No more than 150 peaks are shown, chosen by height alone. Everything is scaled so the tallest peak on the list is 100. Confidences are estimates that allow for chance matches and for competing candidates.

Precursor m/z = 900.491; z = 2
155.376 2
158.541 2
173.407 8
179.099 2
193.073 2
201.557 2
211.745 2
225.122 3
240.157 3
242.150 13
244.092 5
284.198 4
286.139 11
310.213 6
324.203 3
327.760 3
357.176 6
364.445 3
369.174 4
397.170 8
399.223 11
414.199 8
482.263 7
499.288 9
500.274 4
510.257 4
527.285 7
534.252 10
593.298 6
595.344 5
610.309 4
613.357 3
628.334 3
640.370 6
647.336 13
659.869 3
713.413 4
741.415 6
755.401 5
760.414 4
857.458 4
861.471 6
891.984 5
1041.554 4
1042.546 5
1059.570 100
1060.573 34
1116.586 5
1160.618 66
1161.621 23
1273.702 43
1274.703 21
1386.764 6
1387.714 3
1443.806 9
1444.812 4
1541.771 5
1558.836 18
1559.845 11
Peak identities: y(5) (534.252), y(6) (647.336), y(7) (760.414), y(8) (861.471), y(10) (1059.570), y(11) (1160.618), y(12) (1273.702), y(14) (1443.806), y(15) (1558.836), b(2) (242.150), b(3) (357.176), b(4) (414.199), b(5) (527.285), b(6) (640.370), b(7) (741.415), y(10)-H2O (1041.554), y(10)-NH3 (1042.546), b(2)-NH3 (225.122), b(4)-NH3 (397.170), b(5)-NH3 (510.257), a(5) (499.288), prec-NH3^2 (891.984), QD internal (244.092), GLL internal (284.198), DGL internal (286.139), DGLL internal (399.223), y(10)+i (1060.573), y(11)+i (1161.621), y(12)+i (1274.703), y(14)+i (1444.812), y(15)+i (1559.845)
Interpretation: LQDGLLTPTTIINDTGK (very high)
Elemental formula: C78H134N20O28; Calculated mass: 1798.9676 Da; Explained intensity: 81%; Bonds covered: 10 of 16; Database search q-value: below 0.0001; Protein: Penicillin-binding protein PbpB (pbpB1, A0A0D8FXR8); Location: 349-365

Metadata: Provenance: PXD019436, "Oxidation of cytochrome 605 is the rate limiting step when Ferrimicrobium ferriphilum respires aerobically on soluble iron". Sample source (organism): Ferrimicrobium acidiphilum DSM 19497. Proteins were proteolysed with trypsin. The fragmentation method was HCD, and the measurements were made on Orbitrap Fusion.